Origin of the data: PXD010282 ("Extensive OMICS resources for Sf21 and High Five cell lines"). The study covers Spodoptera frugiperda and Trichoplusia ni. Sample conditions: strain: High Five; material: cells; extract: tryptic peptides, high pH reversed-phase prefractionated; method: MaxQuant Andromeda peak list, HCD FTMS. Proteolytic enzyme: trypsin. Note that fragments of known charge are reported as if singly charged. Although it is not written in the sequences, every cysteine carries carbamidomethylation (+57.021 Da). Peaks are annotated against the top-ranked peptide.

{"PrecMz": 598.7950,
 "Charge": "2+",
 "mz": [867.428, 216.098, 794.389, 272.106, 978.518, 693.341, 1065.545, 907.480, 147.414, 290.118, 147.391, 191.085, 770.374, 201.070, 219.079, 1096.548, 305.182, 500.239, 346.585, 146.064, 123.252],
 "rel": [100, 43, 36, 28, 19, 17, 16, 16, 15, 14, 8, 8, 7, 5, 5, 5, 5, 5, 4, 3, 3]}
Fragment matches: {"305.18": "y3 +SAK", "693.34": "y7", "794.39": "y8 +T", "907.48": "y9 +L", "978.52": "y10 +A", "1065.55": "y11 +S", "219.08": "b2 +MS", "290.12": "b3 +A", "201.07": "b2-H2O", "272.11": "b3-H2O", "191.09": "a2"}
Putative peptide: MSALTTSEASAK - 99%
Mods: none
Molecular formula: C48H85N13O20S
Monoisotopic mass: 1195.5755 Da
Intensity explained: 47%
Bonds covered: 6 of 11
Organism: Trichoplusia ni
Observed mass: 1195.575 Da
Order taken from the database: T6-A9, S10-K12